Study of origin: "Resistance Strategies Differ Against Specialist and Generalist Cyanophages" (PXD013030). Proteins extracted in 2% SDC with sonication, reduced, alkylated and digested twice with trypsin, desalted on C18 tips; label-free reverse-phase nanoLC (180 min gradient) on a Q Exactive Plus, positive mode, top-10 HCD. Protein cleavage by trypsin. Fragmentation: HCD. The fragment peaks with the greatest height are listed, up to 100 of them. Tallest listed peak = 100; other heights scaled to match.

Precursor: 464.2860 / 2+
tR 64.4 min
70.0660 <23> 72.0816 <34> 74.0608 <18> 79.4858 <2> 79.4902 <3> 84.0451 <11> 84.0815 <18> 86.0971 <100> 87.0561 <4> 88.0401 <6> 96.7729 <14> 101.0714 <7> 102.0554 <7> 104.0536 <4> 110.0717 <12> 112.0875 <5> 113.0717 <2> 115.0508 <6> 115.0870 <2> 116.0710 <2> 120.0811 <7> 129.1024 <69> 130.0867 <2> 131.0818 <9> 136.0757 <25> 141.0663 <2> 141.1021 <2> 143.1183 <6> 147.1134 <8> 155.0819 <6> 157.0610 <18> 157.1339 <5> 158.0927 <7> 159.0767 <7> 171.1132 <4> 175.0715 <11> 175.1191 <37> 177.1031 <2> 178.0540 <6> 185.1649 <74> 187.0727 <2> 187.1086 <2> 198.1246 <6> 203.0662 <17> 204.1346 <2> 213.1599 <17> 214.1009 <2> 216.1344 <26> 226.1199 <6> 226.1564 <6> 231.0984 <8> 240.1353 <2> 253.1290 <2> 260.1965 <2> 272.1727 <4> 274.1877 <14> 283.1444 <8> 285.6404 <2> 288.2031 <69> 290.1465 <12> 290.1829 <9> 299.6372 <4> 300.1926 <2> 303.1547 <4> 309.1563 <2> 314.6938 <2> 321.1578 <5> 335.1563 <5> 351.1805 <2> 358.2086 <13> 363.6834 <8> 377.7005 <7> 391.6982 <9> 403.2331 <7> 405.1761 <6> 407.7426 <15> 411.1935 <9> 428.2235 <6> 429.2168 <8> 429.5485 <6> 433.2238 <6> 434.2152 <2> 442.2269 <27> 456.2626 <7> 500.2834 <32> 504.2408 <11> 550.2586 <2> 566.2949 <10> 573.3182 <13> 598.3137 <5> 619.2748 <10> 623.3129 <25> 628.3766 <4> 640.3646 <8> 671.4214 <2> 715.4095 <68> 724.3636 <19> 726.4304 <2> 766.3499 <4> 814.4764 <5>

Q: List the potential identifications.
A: IVSKPDLR [firm]

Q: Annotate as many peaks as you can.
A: 86.0971 -> imm L/I; 185.1649 -> a2; 288.2031 -> y2; 715.4095 -> y6; 175.1191 -> y1; 72.0816 -> imm V; 500.2834 -> y4; 216.1344 -> internal-SK; 70.0660 -> imm P; 84.0815 -> imm K-17; 213.1599 -> b2; 407.7426 -> y7^2+; 358.2086 -> y6^2+; 640.3646 -> b6; 403.2331 -> y3; 158.0927 -> y1-17; 226.1564 -> internal-KP; 88.0401 -> imm D; 198.1246 -> internal-SK-18; 112.0875 -> imm R-17; 814.4764 -> y7; 628.3766 -> y5; 314.6938 -> y5^2+; 300.1926 -> b3; 187.1086 -> internal-VS

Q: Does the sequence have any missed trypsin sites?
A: No site was missed.